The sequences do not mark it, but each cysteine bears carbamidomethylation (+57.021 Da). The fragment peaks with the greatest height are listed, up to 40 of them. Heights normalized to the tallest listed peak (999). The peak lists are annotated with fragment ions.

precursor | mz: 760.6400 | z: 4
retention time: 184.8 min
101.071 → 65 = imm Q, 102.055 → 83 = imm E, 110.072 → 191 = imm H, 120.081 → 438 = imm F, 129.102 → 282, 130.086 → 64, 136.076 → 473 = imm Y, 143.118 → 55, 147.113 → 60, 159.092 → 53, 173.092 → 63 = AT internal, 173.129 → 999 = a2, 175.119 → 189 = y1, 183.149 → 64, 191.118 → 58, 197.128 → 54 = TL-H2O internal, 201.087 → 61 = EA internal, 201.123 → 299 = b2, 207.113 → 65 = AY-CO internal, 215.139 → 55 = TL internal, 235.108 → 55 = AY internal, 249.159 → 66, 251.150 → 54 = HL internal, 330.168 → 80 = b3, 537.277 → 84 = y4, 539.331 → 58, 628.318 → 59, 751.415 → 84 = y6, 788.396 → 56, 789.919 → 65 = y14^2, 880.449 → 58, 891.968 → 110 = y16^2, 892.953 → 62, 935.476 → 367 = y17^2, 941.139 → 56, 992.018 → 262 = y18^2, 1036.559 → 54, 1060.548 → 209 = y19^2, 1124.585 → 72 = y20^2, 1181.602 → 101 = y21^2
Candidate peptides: {"SLEAYLNQHLSGFGAEREATLTIAQYR with an M+1 precursor": "90%"}
Calculated mass: 3037.5257 Da | Protein match: Acyl-CoA dehydrogenase family member 11 (ACAD11, Q709F0) | Residues: 24-50

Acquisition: Organism of origin: Homo sapiens. Experimental condition: material: fibroblast cells; treatment: interleukin 1-beta; extract: nuclear protein fraction; method: data-dependent LC-MS/MS, Q Exactive, label-free. Peptides were generated by digestion with trypsin. Fragmentation | HCD.